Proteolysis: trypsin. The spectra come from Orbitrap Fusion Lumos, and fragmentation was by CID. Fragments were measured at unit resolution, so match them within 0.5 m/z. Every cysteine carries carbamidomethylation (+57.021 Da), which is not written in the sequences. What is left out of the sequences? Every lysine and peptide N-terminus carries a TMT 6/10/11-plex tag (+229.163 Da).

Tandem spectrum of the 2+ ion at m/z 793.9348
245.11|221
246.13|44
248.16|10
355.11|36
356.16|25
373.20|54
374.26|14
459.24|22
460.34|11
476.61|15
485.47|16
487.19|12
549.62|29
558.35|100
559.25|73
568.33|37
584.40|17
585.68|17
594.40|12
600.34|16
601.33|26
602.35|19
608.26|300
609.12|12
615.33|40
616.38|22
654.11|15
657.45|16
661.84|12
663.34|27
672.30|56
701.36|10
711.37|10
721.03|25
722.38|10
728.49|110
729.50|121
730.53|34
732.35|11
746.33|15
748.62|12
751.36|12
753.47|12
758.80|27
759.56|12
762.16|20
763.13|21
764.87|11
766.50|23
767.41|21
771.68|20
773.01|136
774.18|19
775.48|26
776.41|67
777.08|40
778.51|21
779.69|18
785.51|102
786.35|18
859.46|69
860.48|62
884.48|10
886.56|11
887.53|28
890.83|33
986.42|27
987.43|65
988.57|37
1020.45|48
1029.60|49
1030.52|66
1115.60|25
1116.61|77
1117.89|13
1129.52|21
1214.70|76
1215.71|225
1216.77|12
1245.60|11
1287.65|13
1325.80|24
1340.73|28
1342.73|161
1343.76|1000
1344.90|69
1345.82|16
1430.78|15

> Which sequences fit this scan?
#1 ASAVGIGTTQVQPE [confident, 99%]

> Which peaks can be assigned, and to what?
y2	245.11
y3	373.20
y5	600.34
y6	701.36
y8	859.46
y10	1029.60
b3	459.24
b4	558.35
b5	615.33
b6	728.49
b7	785.51
b8	886.56
b9	987.43
b10	1115.60
b11	1214.70
b12	1342.73
y3-H2O	355.11
b12-NH3	1325.80
y3 isotope	374.26
b7 isotope	786.35
b9 isotope	988.57